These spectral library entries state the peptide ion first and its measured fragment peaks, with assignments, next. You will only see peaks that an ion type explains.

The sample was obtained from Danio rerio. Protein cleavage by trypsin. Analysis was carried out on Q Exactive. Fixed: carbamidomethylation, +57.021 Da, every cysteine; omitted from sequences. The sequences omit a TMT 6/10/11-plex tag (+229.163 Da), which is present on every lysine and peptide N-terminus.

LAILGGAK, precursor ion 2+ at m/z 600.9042
230.170 100 cleaved tag
315.260 14 a1
343.254 19 b1
376.276 34 y1
414.292 32 b2
447.313 3 y2
487.308 4 y3-NH3
504.333 9 y3
527.376 16 b3
561.357 21 y4
640.460 10 b4
674.440 15 y5
787.527 4 y6
858.561 5 y7
Match confidence: 99%